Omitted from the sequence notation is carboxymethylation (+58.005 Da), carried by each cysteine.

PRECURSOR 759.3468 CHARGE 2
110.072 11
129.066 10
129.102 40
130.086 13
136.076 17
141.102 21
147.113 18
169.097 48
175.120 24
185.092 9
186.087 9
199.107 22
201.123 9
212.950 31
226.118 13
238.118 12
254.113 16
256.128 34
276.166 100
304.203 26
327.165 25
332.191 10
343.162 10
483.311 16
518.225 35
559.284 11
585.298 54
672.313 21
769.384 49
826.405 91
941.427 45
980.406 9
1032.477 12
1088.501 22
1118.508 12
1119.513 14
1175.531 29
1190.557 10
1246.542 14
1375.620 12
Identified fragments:
ion	m/z
y1	175.12
y2	276.17
y5	585.30
y7	769.38
y8	826.41
y9	941.43
y10	1088.50
y11	1175.53
y13++	672.31
b4	343.16
b3-H2O	254.11
int(PA-CO)	141.10
int(PA)	169.10
int(SP)	185.09
int(SPA-H2O)	238.12
int(SPA)	256.13
int(PASFD)	518.23
Potential peptides: {"SSPASFDGPSPPDTR": "near certain"}
Mods: none
Molecular formula: C64H96N18O25
Theoretical neutral mass: 1516.6794 Da
Matched intensity: 63%
Bonds covered: 9 of 14
Source protein: SH3 and multiple ankyrin repeat domains protein 1 (SHANK1, A0A2R8M8N6)
Measured neutral mass: 1516.679 Da
Cleavage: one end was not made by the enzyme

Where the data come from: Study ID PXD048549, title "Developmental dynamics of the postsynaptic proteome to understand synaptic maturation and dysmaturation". Species listed for the study: Callithrix jacchus and Mus musculus. Sample conditions: health: normal; time: adult; extract: postsynaptic density fraction. Cleaved with trypsin. Instrument = Q Exactive HF-X; fragmentation = HCD.